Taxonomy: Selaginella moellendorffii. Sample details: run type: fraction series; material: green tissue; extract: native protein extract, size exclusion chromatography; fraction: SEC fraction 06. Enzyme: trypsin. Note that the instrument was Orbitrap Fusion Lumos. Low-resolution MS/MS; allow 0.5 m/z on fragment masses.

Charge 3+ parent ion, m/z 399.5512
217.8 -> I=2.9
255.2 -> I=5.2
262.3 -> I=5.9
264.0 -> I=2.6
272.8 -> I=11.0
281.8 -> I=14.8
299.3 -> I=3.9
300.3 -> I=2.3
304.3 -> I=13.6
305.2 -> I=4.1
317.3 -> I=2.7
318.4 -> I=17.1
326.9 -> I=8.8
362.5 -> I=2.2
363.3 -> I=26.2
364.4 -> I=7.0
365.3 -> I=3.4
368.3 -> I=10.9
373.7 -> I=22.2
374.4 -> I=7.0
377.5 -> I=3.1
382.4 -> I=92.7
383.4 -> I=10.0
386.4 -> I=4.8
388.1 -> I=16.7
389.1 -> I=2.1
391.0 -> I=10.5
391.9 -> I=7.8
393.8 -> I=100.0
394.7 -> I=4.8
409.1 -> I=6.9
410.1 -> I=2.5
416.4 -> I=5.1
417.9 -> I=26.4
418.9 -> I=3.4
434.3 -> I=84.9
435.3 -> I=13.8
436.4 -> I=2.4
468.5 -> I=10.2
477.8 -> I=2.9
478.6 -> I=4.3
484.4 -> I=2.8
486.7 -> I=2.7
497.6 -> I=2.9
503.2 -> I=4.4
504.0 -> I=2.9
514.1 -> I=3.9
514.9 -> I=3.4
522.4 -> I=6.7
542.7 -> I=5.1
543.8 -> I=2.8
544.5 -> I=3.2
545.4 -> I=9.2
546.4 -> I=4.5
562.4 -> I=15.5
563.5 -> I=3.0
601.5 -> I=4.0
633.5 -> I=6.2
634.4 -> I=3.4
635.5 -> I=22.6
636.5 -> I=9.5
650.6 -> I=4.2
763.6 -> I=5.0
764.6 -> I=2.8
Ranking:
- AIHEALQATSR - 99%
PTMs: none | Mass error: +0.7 ppm | Share of listed intensity explained: 67%
Peak labels: 262.3 [y2], 272.8 [y5-H2O++], 281.8 [y5++], 304.3 [b3-H2O], 318.4 [b6++], 363.3 [y3], 364.4 [y3 iso1], 382.4 [b7++], 393.8 [precursor-H2O+++], 417.9 [b8++], 434.3 [y4], 435.3 [y4 iso1], 468.5 [b9++], 522.4 [b5], 562.4 [y5], 635.5 [b6], 636.5 [b6 iso1], 763.6 [b7], 764.6 [b7 iso1]